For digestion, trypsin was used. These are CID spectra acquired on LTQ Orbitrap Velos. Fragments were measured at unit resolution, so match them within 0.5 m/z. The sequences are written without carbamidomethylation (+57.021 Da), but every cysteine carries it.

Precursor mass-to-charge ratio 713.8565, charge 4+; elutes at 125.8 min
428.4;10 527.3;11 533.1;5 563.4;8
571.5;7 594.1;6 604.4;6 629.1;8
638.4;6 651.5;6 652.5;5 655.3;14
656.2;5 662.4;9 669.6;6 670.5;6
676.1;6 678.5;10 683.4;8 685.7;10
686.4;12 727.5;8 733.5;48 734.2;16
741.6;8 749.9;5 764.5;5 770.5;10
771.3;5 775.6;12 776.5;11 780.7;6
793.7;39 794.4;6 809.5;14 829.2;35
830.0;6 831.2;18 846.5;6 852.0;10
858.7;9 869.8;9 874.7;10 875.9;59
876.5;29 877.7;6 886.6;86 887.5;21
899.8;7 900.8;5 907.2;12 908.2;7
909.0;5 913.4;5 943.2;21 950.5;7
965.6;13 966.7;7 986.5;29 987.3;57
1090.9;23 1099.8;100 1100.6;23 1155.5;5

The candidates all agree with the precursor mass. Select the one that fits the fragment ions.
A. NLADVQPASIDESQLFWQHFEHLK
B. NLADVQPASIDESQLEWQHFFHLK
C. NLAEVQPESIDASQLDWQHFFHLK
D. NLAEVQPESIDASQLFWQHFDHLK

Result: C, NLAEVQPESIDASQLDWQHFFHLK. Matched b and y ions: 7 for A, 8 for B, 20 for C and 18 for D.

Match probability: 0.99
Labelled peaks:
428.4 b4
527.3 b5
638.4 b6-NH3
655.3 b6
656.2 b6 iso1
733.5 y18(3+)
749.9 y11(2+)
793.7 y12(2+)
809.5 y20(3+)
829.2 y13(2+)
875.9 y22(3+)
886.6 y14(2+)
943.2 y15(2+)
950.5 b9-H2O
986.5 y16(2+)
1099.8 y18(2+)